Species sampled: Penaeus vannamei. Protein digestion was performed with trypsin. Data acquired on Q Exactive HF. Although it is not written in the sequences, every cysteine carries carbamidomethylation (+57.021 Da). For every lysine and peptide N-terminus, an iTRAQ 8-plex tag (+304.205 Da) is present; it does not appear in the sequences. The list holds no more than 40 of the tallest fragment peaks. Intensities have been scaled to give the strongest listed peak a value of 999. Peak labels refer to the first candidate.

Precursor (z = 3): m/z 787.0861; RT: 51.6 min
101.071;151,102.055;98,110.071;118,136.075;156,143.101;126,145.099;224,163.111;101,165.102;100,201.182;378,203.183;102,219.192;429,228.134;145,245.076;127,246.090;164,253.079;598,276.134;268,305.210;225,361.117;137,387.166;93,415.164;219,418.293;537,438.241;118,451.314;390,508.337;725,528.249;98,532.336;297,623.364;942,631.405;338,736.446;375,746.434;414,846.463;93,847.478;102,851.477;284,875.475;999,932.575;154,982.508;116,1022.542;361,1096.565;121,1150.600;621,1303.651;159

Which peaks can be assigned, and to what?
b5 at 875.475, y3 at 623.364, y2 at 508.337, b7 at 1150.600, b1 at 418.293, b4 at 746.434, y1 at 451.314, y4 at 736.446, b6 at 1022.542, b3 at 631.405, b2 at 532.336, y5 at 851.477, internal FQ at 276.134, whole tag at 305.210, internal NM at 246.090, immonium Q at 101.071, internal IN at 228.134, internal NMD at 361.117, internal DE at 245.076, y7 at 1096.565, y6 at 982.508, a5 at 847.478, immonium E at 102.055

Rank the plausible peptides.
INVDEFQINMDLN(deam)GK, probability 99%